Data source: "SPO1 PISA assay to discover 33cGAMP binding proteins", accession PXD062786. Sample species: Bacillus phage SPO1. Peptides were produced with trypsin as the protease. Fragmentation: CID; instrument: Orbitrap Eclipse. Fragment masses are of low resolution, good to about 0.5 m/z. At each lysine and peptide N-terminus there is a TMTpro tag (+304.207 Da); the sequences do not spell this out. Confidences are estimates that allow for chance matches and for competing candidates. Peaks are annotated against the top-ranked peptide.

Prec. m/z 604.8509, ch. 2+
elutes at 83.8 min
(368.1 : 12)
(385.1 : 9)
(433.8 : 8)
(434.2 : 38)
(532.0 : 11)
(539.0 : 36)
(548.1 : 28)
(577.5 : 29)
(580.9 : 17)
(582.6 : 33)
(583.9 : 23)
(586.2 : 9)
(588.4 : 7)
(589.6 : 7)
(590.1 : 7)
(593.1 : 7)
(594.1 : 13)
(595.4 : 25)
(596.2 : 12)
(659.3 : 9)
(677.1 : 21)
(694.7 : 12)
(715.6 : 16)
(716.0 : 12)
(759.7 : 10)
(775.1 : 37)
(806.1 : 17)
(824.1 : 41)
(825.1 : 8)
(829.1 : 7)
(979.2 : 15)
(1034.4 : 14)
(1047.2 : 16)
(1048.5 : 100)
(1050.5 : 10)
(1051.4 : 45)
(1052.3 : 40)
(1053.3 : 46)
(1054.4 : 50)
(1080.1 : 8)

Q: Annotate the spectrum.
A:
- 824.1: b5
- 434.2: b1
- 775.1: y7
- 548.1: a3
- 677.1: b4
- 806.1: b5-H2O
- 1034.4: b7
- 368.1: y3-NH3
- 532.0: y4
- 385.1: y3
- 825.1: b5+i

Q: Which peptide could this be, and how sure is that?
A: EAATFPIR (good, 90%)

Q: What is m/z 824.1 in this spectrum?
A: m/z 824.1, ion b5, the first 5 residues (EAATF), charge 1+.